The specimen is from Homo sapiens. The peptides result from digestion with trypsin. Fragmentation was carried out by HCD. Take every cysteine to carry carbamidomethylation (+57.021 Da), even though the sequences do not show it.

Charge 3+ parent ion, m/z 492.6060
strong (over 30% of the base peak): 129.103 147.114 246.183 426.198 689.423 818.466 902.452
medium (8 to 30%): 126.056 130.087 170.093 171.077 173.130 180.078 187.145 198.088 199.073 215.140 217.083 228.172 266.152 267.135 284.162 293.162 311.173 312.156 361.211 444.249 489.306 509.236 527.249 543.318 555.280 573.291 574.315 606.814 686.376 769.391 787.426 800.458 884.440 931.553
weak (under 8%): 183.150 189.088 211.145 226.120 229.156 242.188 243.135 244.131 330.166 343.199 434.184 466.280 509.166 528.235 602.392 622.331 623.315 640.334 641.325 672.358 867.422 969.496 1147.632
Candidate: QSIN(+0.98)TIESLKDVK
ID confidence: 98%
PTMs: deamidation on N4; Formula: C63H110N16O24; Monoisotopic mass: 1474.7879 Da; Cleavages seen: 9 of 12; Precursor neutral mass: 1474.796 Da; Order not shown by the fragments: Q1-I3, N4-T5
Assigned peaks:
| m/z | ion |
|---|---|
| 129.103 | y1-H2O |
| 130.087 | y1-NH3 |
| 147.114 | y1 |
| 187.145 | int TI-CO |
| 189.088 | int N(+0.98)T-CO |
| 198.088 | b2-H2O |
| 199.073 | b2-NH3 |
| 215.140 | int TI |
| 217.083 | int N(+0.98)T |
| 228.172 | y2-H2O |
| 229.156 | y2-NH3 |
| 242.188 | int LK |
| 243.135 | int IE |
| 244.131 | int KD |
| 246.183 | y2 |
| 311.173 | b3-H2O |
| 312.156 | b3-NH3 |
| 330.166 | int IN(+0.98)T |
| 343.199 | y3-H2O |
| 361.211 | y3 |
| 426.198 | b4-H2O |
| 444.249 | int SLKD |
| 466.280 | y8^2 |
| 489.306 | y4 |
| 527.249 | b5-H2O |
| 528.235 | b5-NH3 |
| 574.315 | y10^2 |
| 602.392 | y5 |
| 606.814 | b11-H2O^2 |
| 640.334 | b6-H2O |
| 689.423 | y6 |
| 800.458 | y7-H2O |
| 818.466 | y7 |
| 931.553 | y8 |
| 969.496 | b9-H2O |
| 1147.632 | y10 |